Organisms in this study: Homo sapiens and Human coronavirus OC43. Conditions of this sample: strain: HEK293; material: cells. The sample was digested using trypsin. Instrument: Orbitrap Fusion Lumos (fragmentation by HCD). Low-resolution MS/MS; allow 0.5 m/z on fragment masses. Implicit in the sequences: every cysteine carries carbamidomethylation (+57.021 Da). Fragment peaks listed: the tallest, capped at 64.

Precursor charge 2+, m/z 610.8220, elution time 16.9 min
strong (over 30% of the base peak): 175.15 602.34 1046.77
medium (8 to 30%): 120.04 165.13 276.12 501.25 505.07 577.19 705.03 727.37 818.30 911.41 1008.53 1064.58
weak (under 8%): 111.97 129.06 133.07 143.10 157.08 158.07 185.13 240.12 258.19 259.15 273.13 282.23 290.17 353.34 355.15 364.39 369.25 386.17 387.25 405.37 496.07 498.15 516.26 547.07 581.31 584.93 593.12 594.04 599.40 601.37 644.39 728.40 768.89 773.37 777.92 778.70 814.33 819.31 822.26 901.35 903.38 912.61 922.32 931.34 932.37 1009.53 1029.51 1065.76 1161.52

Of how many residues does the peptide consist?
The peptide is 9 residues long.

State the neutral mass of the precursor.
The value is 1219.629 Da, the product of (m/z − 1.00728) and 2.

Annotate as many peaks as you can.
175.15 = y1, 290.17 = y2, 516.26 = y4, 644.39 = y5, 773.37 = y6, 901.35 = y7, 1064.58 = y8, 577.19 = b4, 705.03 = b5, 818.30 = b6, 931.34 = b7, 1046.77 = b8, 157.08 = y1-H2O, 273.13 = y2-NH3, 386.17 = y3-NH3, 1029.51 = b8-NH3, 129.06 = a1, 819.31 = b6 isotope, 932.37 = b7 isotope, 1065.76 = y8 isotope

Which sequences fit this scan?
RYQEQLLDR [99%]

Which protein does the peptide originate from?
Charged multivesicular body protein 6 (CHMP6, Q96FZ7, Homo sapiens), residues 68 to 76.

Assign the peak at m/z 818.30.
Identity of m/z 818.30: b6 - the first 6 residues (RYQEQL), charge 1+.